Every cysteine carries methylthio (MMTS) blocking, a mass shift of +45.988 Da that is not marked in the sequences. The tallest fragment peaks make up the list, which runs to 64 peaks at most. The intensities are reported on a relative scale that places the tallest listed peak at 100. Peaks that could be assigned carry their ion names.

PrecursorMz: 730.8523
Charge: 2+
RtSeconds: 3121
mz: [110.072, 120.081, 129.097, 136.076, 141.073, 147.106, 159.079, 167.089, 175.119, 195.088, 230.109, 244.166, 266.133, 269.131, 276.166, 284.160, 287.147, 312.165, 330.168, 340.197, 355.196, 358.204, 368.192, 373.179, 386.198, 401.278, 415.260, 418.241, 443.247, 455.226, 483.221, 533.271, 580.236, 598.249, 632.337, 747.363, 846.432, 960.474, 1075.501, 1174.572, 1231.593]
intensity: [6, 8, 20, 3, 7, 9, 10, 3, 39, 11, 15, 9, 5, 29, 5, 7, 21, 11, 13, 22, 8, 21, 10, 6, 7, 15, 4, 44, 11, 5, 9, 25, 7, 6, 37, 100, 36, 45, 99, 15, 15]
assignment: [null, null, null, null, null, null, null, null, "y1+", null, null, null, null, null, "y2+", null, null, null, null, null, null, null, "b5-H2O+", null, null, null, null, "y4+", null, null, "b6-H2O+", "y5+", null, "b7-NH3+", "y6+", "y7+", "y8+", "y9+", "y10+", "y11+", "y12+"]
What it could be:
1. AGTGVDNVDVDAATR [high, 99%]
Modified residues: none
Elemental formula: C58H97N19O25
Calculated mass: 1459.6903 Da
Error: -0.2 ppm
Intensity explained: 62%
Protein: D-3-phosphoglycerate dehydrogenase (PHGDH, A0A8V0YKA3)
Protein positions: 76-90
Organism: Gallus gallus

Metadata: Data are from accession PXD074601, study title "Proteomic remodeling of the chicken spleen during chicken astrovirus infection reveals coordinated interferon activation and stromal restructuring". Species of origin: Gallus gallus. Experimental condition: strain: specific-pathogen-free White Leghorn; material: spleen; time: 4 days post-infection. The digestion used trypsin. For these measurements the instrument was Q Exactive.